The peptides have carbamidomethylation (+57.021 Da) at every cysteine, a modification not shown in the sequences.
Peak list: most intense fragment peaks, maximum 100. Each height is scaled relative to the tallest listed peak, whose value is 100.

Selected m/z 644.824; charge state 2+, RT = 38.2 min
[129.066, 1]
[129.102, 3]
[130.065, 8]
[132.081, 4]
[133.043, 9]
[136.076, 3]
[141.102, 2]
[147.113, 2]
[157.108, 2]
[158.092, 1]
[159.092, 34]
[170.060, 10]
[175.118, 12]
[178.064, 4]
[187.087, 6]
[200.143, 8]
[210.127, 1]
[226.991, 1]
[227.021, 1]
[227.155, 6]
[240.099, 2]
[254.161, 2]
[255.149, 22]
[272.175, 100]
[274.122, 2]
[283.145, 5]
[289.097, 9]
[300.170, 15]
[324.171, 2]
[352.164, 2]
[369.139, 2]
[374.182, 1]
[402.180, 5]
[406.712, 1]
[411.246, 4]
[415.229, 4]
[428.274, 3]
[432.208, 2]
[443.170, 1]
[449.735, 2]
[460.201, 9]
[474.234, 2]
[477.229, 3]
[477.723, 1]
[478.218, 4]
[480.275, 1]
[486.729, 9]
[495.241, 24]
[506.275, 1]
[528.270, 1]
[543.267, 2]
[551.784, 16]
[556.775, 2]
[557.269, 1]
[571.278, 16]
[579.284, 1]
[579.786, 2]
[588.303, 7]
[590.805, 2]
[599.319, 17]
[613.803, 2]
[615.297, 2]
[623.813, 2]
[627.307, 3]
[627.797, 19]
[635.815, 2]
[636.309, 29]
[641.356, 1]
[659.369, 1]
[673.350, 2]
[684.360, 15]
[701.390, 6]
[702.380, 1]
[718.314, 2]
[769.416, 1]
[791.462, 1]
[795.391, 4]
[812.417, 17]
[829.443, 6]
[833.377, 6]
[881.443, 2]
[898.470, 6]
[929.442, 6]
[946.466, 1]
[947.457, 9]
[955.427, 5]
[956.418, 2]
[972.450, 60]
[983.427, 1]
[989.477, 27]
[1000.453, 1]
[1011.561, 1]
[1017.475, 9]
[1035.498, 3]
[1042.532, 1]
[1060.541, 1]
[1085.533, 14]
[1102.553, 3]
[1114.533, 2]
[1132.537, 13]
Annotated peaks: y1+ +R (175.12) | y2+ +P (272.18) | y3+ +R (428.27) | y4+ +C (588.30) | y5+ +I (701.39) | y6+ +Q (829.44) | y6++ (415.23) | y7+ +C (989.48) | y7++ (495.24) | y8+ +I (1102.55) | y8++ (551.78) | b2+ +WI (300.17) | b3+ +C (460.20) | b7+ (1017.48) | b8+ +P (1114.53) | y1-H2O+ (157.11) | y1-NH3+ (158.09) | y2-H2O+ (254.16) | y2-NH3+ (255.15) | y3-NH3+ (411.25) | y4-NH3+ (571.28) | y5-NH3+ (684.36) | y6-NH3+ (812.42) | y6-NH3++ (406.71) | y7-NH3+ (972.45) | y7-NH3++ (486.73) | y8-NH3+ (1085.53) | y8-NH3++ (543.27) | b7-NH3+ (1000.45) | a3+ (432.21) | parent-H2O++ (635.82) | parent-NH3++ (636.31) | internal-IC (274.12) | internal-CQ (289.10) | internal-ICQ (402.18) | imm. C(cam) (133.04) | imm. W (159.09)
Peptide: WICQICRPR
Est. probability: 0.99
PTMs: only the fixed ones
Elemental formula: C55H89N19O13S2
Bonds covered: 8 of 8
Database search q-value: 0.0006
Source protein: Histone acetyltransferase KAT6A (KAT6A, Q92794)
Measured neutral mass: 1287.633 Da
Peptide ends: one end was not made by the enzyme
Order not fixed by the main ion series: none

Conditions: The sample originates from Homo sapiens. Digestion enzyme: trypsin. Mass spectrometer Orbitrap Exploris 480, fragmentation HCD.